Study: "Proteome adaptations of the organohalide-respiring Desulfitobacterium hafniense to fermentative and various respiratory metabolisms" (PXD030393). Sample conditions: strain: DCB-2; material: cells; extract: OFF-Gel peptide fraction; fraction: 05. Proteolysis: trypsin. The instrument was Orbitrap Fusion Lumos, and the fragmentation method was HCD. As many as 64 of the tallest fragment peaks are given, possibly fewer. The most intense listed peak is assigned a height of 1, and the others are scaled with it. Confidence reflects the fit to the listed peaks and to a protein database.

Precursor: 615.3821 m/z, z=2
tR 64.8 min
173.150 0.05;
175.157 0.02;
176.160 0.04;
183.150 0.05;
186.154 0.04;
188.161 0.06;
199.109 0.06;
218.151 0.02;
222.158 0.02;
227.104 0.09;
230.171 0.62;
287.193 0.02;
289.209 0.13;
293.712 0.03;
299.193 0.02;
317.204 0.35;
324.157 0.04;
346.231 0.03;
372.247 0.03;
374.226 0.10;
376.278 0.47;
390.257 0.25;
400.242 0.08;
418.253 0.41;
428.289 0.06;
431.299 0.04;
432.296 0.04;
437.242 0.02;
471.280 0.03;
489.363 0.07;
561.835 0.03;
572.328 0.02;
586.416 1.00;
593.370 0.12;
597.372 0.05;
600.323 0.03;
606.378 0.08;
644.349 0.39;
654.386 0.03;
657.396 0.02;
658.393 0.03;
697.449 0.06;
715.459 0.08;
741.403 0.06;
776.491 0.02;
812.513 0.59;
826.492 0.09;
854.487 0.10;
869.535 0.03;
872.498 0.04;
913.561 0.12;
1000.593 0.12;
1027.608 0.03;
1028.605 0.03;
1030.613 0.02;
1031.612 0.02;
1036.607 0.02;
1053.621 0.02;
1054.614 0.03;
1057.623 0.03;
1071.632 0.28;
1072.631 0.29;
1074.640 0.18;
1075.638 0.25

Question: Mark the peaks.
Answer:
y1	376.278
y2	489.363
y3	586.416
y4	715.459
y5	812.513
y6	913.561
b1	317.204
b2	418.253
b4	644.349
b5	741.403
b6	854.487
y4-H2O	697.449
b2-H2O	400.242
a1	289.209
a2	390.257
a6	826.492
parent-H2O^2+	606.378
TP internal	199.109
PE internal	227.104
PEP internal	324.157
PEPI internal	437.242
intact tag	230.171

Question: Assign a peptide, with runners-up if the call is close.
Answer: [+229.1629]-STPEPIK[+229.1629], probability 99%

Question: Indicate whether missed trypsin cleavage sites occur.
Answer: No missed cleavages.

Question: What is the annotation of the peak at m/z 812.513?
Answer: Ion: y5. m/z: 812.513. Corresponds to the last 5 residues (PEPIK), charge 1+.